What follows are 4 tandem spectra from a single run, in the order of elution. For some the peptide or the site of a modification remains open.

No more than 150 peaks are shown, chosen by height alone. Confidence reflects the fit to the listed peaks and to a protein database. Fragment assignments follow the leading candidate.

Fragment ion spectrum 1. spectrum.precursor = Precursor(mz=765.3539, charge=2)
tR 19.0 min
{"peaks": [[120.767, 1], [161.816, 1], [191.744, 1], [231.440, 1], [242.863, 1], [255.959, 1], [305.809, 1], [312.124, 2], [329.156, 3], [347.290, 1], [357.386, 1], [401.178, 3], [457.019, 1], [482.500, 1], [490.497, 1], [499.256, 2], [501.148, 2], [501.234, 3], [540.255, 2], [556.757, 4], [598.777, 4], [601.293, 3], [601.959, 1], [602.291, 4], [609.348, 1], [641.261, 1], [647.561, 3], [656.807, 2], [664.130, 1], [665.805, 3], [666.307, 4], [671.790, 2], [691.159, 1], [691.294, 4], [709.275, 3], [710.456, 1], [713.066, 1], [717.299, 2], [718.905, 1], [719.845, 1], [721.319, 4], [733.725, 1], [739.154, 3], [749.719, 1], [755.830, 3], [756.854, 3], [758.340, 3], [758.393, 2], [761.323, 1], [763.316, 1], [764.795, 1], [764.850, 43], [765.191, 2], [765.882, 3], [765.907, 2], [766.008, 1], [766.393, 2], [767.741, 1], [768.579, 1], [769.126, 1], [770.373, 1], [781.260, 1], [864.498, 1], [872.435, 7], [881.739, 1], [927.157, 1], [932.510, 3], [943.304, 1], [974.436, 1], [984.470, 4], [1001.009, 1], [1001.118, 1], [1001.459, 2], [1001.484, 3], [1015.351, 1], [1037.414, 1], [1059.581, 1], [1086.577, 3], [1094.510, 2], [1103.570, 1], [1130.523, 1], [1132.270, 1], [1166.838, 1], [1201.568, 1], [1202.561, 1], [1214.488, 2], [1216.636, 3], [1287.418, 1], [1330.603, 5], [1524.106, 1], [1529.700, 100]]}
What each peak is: b3-NH3 (312.124), y7++ (501.234), y8-H2O++ (556.757), y9++ (601.293), y10-H2O++ (656.807), y10++ (665.805), y10++ isotope (666.307), y11-NH3++ (721.319), prec-NH3++ (756.854), y5 (758.393), y6 (872.435), y7-NH3 (984.470), y7 (1001.484), b8 (1015.351), y8 (1130.523), y9 (1201.568), y9 isotope (1202.561), y10 (1330.603), prec (1529.700)
Likeliest peptide: AQEAEENY[Phospho]VIKR [fairly confident]
Precursor error: +0.6 ppm | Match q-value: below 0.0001 | Protein's organism: Homo sapiens | Observed mass: 1528.693 Da

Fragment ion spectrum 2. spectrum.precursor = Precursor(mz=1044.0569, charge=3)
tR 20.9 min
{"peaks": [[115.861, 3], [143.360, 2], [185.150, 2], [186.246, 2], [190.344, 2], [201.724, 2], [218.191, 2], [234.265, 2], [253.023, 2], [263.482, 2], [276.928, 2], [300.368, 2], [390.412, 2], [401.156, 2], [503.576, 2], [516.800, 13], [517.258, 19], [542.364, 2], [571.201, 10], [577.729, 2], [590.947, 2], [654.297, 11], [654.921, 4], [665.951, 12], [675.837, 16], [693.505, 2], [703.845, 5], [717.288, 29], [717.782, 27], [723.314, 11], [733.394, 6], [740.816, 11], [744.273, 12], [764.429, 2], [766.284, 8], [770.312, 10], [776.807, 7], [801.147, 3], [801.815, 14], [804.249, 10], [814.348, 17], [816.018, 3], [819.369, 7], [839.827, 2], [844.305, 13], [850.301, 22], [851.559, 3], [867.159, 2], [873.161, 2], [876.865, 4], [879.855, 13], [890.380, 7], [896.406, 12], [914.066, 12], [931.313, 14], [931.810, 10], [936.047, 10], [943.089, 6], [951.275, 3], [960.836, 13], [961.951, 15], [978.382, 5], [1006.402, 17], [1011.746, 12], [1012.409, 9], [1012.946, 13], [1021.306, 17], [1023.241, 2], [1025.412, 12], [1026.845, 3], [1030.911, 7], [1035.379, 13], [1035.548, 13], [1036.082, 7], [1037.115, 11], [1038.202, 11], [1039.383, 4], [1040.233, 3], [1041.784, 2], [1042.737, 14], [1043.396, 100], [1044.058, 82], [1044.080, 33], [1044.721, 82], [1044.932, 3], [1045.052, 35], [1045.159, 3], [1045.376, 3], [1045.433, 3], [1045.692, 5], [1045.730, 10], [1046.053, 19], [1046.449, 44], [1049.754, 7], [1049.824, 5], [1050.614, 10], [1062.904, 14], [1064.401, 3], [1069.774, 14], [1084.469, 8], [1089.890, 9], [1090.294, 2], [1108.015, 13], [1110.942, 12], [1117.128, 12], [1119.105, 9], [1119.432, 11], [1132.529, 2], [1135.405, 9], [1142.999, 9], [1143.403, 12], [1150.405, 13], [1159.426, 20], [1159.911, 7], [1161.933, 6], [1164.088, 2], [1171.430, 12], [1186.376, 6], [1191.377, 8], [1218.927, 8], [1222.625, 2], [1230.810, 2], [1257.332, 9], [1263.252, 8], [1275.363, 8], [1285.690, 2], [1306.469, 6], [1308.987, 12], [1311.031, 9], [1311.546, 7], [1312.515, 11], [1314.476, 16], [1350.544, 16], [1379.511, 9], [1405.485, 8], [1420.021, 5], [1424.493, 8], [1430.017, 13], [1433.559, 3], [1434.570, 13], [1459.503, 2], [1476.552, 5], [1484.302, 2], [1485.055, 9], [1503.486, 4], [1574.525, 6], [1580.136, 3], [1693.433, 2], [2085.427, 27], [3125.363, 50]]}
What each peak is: y4 (571.201), b16-NH3++ (770.312), b17++ (814.348), y16++ (931.313), y16++ isotope (931.810), y19-H3PO4++ (1039.383), prec+++ (1044.058), b11 (1084.469), y22++ (1218.927), y10-H2O (1257.332), y10 (1275.363), y12-H3PO4 (1405.485), y13-H3PO4 (1476.552), y12 (1503.486), y13 (1574.525)
Likeliest peptide: ASHPTAESSSEQGASEADIDSDSGY[Phospho]C[Carbamidomethyl]S[Phospho]PK [tentative] or ASHPTAESSSEQGASEADIDSDS[Phospho]GYC[Carbamidomethyl]S[Phospho]PK [doubtful] or ASHPTAESSSEQGASEADIDS[Phospho]DSGYC[Carbamidomethyl]S[Phospho]PK [doubtful]
The doubt is over which residue is modified.
Protein's organism: Homo sapiens | Observed mass: 3129.149 Da

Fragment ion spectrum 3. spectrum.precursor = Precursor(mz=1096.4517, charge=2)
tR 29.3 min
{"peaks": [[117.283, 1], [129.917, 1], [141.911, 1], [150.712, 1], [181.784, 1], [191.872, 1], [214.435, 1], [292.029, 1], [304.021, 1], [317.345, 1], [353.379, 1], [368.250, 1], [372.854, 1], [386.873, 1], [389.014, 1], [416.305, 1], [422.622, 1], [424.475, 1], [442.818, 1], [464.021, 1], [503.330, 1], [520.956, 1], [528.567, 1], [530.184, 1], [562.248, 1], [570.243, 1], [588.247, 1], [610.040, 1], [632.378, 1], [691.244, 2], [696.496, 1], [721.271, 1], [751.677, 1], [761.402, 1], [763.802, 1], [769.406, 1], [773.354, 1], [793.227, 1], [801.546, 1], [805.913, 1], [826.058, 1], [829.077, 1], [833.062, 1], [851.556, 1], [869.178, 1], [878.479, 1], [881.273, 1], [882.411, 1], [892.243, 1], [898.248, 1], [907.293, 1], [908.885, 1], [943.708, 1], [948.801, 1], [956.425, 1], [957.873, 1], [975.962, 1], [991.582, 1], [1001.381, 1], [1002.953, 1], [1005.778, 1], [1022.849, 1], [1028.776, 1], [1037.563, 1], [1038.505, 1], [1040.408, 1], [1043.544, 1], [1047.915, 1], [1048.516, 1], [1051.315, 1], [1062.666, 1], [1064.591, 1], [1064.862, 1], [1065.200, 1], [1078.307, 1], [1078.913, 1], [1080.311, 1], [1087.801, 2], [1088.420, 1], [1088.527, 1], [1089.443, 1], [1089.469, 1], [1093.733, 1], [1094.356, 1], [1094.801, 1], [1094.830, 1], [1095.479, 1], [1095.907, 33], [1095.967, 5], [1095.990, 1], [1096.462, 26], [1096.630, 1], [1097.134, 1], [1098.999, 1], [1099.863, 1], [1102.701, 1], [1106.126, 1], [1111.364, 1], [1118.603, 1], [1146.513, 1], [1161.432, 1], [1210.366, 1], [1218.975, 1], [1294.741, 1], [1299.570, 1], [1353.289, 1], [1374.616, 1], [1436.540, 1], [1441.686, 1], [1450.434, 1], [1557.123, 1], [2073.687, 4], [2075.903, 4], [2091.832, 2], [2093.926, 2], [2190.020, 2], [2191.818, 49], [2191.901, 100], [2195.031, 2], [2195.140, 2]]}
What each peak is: y3 (416.305), b5 (562.248), y7 (956.425), prec++ (1096.462), prec (2191.901)
Likeliest peptide: DFDIAEQNESSDEES[Phospho]LRK [tentative] or DFDIAEQNESS[Phospho]DEESLRK [doubtful] or DFDIAEQNES[Phospho]SDEESLRK [doubtful]
The doubt is over which residue is modified.
Observed mass: 2190.889 Da

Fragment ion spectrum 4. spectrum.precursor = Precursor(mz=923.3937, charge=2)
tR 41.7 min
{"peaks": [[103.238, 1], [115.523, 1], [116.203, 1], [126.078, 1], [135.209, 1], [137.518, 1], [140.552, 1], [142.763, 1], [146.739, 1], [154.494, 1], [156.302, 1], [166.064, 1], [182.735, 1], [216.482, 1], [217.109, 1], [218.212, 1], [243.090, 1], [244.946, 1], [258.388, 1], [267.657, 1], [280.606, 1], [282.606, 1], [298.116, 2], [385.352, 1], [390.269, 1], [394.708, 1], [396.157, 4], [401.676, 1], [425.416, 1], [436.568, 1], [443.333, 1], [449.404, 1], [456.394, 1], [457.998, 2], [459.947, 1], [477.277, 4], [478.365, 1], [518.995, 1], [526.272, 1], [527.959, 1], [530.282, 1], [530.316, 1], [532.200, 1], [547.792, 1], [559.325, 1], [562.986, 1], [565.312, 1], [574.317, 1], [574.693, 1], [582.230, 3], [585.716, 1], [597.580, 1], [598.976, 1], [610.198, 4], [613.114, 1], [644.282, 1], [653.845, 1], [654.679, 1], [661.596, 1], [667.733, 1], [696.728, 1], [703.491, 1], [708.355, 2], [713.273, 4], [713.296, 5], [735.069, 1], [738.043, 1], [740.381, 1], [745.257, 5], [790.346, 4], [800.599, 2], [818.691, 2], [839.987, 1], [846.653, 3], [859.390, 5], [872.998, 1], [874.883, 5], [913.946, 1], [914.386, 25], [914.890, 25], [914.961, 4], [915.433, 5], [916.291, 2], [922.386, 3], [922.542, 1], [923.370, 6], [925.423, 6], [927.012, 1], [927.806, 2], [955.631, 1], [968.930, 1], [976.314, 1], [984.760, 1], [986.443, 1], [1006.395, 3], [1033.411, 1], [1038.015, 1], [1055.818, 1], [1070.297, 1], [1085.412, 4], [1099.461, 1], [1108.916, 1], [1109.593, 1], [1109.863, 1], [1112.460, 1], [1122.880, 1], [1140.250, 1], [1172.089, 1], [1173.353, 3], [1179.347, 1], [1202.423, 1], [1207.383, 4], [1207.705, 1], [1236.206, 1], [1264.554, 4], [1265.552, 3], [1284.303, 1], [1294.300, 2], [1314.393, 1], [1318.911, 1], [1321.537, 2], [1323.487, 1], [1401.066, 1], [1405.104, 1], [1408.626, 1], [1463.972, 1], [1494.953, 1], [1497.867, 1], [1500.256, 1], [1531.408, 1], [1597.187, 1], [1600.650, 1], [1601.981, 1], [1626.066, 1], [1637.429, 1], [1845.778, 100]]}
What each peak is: b3 (396.157), b4 (582.230), b5 (713.273), y12++ (790.346), prec-H2O++ (914.386), prec-H2O++ isotope (914.890), y10 (1264.554), y10 isotope (1265.552), prec (1845.778)
Likeliest peptide: EHEWMY[Phospho]TEALESLK [tentative] or EHEWMYTEALES[Phospho]LK [doubtful] or EHEWMYT[Phospho]EALESLK [doubtful]
The doubt is over which residue is modified.
Protein's organism: Homo sapiens | Observed mass: 1844.773 Da

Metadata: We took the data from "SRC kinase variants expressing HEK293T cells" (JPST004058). Source organism: Homo sapiens. Conditions of this sample: strain: HEK293T; material: cell lysate; extract: TiO2 phosphopeptide enrichment. The proteins were cleaved with trypsin.